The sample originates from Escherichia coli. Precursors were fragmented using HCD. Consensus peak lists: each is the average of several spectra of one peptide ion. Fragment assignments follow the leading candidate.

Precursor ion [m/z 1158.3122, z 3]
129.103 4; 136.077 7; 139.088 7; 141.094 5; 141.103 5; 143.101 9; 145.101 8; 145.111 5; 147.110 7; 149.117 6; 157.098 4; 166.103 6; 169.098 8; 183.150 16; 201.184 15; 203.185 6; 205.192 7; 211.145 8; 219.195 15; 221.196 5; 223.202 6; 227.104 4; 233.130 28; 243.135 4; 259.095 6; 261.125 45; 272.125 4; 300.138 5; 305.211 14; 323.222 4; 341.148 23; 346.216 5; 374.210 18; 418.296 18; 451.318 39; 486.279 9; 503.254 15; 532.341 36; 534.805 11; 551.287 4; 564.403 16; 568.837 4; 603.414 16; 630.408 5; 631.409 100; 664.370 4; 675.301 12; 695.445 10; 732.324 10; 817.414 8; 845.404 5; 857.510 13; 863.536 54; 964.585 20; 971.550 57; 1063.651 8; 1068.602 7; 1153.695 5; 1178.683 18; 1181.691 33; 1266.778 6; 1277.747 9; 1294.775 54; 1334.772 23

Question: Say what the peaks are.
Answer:
* 631.409 = b3+
* 971.550 = b6+
* 1294.775 = b9+
* 863.536 = y5+
* 261.125 = PY internal
* 451.318 = y1+
* 532.341 = b2+
* 1181.691 = b8+
* 233.130 = PY-CO internal
* 341.148 = PEN internal
* 1334.772 = y10+
* 964.585 = y6+
* 1178.683 = y8+
* 418.296 = b1+
* 374.210 = IPY internal
* 183.150 = PI-CO internal
* 603.414 = a3+
* 564.403 = y2+
* 503.254 = PYIE internal
* 305.211 = cleaved tag
* 857.510 = b5+
* 675.301 = PYIEGD internal
* 695.445 = y3+
* 1277.747 = y9+
* 1063.651 = y7+
* 211.145 = PI internal
* 169.098 = PA internal
* 136.077 = immonium Y
* 1068.602 = b7+
* 1266.778 = a9+
* 1153.695 = a8+
* 141.103 = PA-CO internal
* 300.138 = PAM internal
* 551.287 = PENPI internal
* 157.098 = GV internal
* 272.125 = GVD internal
* 129.103 = GV-CO internal
* 664.370 = PENPII internal
* 227.104 = PE internal
* 243.135 = IE internal

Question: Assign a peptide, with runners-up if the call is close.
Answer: [iTRAQ8plex]-LNVPENPIIPYIEGDGIGVDVTPAMLK[iTRAQ8plex] 99%

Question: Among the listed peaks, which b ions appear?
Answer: b1, b2, b3, b5, b6, b7, b8 and b9.

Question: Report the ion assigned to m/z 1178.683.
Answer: The peak at m/z 1178.683 belongs to y8+, i.e. the last 8 residues (DVTPAMLK), charge 1+.

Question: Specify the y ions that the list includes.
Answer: y1, y2, y3, y5, y6, y7, y8, y9 and y10.